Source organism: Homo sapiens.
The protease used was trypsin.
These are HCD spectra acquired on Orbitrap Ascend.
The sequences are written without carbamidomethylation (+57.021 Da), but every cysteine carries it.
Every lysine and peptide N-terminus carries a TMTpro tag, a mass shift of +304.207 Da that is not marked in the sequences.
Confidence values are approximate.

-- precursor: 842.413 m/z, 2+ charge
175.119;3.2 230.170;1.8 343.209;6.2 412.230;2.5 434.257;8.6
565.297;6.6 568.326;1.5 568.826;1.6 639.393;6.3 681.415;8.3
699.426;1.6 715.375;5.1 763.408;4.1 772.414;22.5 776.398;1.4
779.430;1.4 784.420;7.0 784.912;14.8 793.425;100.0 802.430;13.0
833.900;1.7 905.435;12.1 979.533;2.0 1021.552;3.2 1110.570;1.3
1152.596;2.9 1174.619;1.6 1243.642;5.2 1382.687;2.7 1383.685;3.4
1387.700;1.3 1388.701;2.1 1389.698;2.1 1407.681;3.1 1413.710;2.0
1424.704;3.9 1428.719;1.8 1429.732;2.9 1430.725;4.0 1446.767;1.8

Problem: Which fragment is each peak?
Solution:
| m/z | ion |
|---|---|
| 175.119 | y_1 +R |
| 343.209 | y_3 +PA |
| 434.257 | b_1 +E |
| 565.297 | b_2 +M |
| 905.435 | b_5 +PQD |
| 1174.619 | b_7 +LR |
| 412.230 | y_4-H3PO4 |
| 568.326 | y_5-H3PO4 |
| 681.415 | y_6-H3PO4 |
| 1021.552 | y_9-H3PO4 |
| 1152.596 | y_10-H3PO4 |
| 1243.642 | b_8-H3PO4 |
| 793.425 | precursor-H3PO4^2 |
| 833.900 | precursor-NH3^2 |

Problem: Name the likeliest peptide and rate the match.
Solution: EMPQDLRS[Phospho]PAR
Assignment confidence: very high

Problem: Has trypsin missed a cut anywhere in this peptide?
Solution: missed=1; after R7.

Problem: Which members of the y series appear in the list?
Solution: y1 and y3.